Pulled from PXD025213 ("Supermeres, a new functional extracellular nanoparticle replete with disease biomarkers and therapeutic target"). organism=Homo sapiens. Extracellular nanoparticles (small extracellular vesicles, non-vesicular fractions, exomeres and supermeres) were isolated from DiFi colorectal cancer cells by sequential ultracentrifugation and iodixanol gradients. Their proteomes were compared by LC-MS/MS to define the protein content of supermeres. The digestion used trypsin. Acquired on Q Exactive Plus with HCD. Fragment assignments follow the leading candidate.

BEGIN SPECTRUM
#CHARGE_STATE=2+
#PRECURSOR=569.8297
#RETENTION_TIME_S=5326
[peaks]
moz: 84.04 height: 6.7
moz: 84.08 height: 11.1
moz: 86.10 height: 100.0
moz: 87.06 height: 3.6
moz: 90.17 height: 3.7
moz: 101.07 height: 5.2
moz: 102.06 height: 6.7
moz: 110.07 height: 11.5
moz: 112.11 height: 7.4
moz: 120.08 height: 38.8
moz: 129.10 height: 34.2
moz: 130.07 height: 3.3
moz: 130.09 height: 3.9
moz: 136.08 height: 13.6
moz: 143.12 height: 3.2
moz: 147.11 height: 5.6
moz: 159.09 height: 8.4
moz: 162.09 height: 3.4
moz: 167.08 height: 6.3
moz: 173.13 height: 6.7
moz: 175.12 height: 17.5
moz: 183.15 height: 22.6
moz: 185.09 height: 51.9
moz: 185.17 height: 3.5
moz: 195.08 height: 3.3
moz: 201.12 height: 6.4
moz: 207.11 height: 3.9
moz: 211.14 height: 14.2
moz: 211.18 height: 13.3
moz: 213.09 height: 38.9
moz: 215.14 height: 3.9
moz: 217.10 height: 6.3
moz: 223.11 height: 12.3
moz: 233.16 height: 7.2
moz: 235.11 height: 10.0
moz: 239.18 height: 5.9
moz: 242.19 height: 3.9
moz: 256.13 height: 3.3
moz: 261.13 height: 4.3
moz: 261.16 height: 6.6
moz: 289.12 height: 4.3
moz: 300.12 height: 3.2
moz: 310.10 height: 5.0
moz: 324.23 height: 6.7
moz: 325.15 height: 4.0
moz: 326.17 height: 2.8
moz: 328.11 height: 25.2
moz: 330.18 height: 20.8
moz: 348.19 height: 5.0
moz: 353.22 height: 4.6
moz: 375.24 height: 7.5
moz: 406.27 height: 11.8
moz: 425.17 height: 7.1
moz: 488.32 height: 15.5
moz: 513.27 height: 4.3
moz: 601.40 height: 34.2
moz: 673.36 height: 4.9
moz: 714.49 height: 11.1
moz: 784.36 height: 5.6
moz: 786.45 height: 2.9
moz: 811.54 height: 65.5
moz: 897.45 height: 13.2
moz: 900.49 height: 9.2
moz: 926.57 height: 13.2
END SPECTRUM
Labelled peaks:
ion	m/z
L/I immonium	86.10
int(IS-CO)	173.13
y1	175.12
int(PI-CO)	183.15
a2	185.09
b2-H2O	195.08
int(IS)	201.12
int(PI)	211.14
b2	213.09
a3	300.12
b3-H2O	310.10
int(PIL)	324.23
int(DPI)	326.17
b3	328.11
y3	375.24
y7++	406.27
b4	425.17
y4	488.32
y5	601.40
y6	714.49
y7	811.54
y8	926.57
What it could be:
1. (+26.02)-DADPILISLR (confidence 65%)